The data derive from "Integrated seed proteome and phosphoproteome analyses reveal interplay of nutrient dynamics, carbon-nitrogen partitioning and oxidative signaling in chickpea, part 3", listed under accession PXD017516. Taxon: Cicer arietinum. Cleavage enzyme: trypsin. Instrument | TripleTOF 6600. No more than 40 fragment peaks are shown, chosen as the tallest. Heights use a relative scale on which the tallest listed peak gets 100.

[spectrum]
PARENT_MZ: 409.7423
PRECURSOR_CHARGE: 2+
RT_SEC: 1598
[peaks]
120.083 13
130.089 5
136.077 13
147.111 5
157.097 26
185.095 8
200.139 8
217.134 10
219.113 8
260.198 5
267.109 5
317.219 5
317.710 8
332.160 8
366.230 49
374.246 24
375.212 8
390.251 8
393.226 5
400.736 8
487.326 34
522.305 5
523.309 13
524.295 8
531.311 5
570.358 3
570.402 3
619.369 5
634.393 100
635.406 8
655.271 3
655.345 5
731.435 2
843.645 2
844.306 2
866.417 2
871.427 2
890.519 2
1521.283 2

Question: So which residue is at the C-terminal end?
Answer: K, that is, lysine.

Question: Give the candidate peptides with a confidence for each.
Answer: SPFLGGLK, probability 99%

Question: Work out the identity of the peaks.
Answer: 634.39 (y6) | 366.23 (y7 2+) | 487.33 (y5) | 157.10 (a2) | 374.25 (y4) | 120.08 (immonium F) | 185.10 (b2) | 332.16 (b3) | 400.74 (precursor-H2O 2+) | 147.11 (y1) | 260.20 (y2) | 317.22 (y3) | 731.44 (y7)

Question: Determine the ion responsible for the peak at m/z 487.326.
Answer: m/z 487.326 = y5; the last 5 residues (LGGLK), charge 1+.